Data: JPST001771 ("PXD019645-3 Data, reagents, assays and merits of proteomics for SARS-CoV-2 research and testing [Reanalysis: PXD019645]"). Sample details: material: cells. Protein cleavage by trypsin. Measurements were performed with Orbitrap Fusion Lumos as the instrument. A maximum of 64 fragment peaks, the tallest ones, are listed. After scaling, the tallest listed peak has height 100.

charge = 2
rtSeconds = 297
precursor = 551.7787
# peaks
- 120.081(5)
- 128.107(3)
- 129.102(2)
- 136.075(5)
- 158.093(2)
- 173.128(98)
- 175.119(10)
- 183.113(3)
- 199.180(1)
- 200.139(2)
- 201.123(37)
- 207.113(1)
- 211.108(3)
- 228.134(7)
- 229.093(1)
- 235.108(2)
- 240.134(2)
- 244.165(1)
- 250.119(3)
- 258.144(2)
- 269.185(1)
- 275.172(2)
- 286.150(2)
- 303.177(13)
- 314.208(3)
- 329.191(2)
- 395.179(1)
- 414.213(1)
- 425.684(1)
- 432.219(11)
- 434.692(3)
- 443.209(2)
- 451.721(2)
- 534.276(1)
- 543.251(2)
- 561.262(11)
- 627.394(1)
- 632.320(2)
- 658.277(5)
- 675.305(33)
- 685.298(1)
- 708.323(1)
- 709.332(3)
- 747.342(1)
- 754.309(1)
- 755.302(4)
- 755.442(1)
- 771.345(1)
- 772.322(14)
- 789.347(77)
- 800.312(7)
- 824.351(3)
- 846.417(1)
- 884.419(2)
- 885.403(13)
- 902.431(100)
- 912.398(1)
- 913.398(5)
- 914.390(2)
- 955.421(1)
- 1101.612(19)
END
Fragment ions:
- y1-NH3, 158.09
- a2, 173.13
- y1, 175.12
- b2-H2O, 183.11
- LN-CO internal, 200.14
- b2, 201.12
- LN internal, 228.13
- NN internal, 229.09
- y2-NH3, 286.15
- y2, 303.18
- b3, 314.21
- y6++, 395.18
- y3-H2O, 414.21
- y3, 432.22
- y7-NH3++, 443.21
- y7++, 451.72
- y4-H2O, 543.25
- y4, 561.26
- y5-NH3, 658.28
- y5, 675.31
- y6-NH3, 772.32
- y6, 789.35
- y7-H2O, 884.42
- y7-NH3, 885.40
- y7, 902.43
Interpretation: SILNNEEQR (99%)
Formula: C44H75N15O18; Theoretical neutral mass: 1101.5415 Da; Error: +1.3 ppm; Intensity explained: 82%; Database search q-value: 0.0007; Observed mass: 1101.543 Da